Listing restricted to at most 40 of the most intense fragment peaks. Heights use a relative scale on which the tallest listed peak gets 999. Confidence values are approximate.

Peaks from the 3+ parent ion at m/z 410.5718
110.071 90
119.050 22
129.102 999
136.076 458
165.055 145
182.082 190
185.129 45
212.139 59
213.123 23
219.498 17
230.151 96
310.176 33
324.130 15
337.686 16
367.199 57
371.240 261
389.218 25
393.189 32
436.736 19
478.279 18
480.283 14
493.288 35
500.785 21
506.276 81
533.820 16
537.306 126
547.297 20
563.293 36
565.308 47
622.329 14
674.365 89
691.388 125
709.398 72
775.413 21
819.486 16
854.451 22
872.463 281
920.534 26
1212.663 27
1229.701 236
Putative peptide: KTKPTHGIGKY
ID confidence: 99%
Alternative assignments: none in contention
Elemental formula: C56H92N16O15
Calculated monoisotopic mass: 1228.6928 Da
Cleavages seen: 9 of 10
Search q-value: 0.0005
From protein: Large ribosomal subunit protein mL48 (MRPL48, Q96GC5)
Position in protein: 49-59
Measured neutral mass: 1228.694 Da
Residues whose order the peaks leave open: K1-T2
Ions assigned:
182.08,y1
310.18,y2
367.20,y3
480.28,y4
537.31,y5
674.37,y6
337.69,y6²⁺
775.41,y7
872.46,y8
436.74,y8²⁺
500.79,y9²⁺
230.15,b2
920.53,b9
854.45,y8-H2O
212.14,b2-H2O
213.12,b2-NH3
1229.70,precursor
393.19,int. PTHG
506.28,int. PTHGI
563.29,int. PTHGIG
110.07,Imm-H
136.08,Imm-Y

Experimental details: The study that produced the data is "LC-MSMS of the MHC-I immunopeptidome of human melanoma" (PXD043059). Sample species: Homo sapiens. Experimental condition: extract: MHC class I immunoprecipitated peptides. Keep in mind that nobody digested this sample with a protease before measuring it. Spectra were acquired on orbitrap.